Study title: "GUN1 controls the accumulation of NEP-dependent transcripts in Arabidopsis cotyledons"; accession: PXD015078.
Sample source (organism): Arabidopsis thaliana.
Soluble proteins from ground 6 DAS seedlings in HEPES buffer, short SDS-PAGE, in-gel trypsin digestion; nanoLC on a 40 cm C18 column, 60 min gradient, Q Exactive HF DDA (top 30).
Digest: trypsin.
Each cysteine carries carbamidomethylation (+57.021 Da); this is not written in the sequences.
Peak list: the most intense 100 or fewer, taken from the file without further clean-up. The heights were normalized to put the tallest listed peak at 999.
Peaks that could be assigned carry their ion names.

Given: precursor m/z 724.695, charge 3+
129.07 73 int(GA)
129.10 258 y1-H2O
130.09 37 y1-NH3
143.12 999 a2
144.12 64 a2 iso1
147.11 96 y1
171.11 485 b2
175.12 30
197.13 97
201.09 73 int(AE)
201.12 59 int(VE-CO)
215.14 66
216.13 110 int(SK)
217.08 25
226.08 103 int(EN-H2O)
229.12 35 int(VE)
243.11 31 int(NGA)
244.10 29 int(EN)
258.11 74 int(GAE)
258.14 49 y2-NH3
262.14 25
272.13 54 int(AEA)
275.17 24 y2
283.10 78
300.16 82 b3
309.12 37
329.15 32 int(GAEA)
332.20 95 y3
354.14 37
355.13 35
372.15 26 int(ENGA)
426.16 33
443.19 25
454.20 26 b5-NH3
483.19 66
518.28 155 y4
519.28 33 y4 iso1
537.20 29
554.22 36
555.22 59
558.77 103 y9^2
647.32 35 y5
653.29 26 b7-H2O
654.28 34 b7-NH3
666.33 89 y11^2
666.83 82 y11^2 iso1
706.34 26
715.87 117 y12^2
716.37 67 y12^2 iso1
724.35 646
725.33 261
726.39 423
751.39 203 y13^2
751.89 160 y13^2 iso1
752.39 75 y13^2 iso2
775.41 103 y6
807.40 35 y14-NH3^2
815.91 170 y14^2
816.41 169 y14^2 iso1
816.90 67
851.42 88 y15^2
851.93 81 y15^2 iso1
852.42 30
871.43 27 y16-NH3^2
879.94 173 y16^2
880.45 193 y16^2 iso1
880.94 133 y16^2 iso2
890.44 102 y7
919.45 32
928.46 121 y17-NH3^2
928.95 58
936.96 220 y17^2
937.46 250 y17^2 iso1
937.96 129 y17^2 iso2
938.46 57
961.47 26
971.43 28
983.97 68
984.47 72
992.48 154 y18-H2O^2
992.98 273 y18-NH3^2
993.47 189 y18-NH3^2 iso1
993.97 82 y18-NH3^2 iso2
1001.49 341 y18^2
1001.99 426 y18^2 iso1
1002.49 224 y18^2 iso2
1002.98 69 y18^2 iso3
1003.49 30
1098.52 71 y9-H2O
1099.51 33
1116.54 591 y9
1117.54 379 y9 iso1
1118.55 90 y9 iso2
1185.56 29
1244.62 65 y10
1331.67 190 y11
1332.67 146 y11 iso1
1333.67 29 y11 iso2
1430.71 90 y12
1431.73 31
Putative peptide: AVENGAEAVSKPEDKEWGQK (99%)
Chemical formula: C93H146N26O34
Share of listed intensity explained: 79%
Backbone bonds with an ion: 17 of 19
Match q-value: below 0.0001
Precursor neutral mass: 2171.063 Da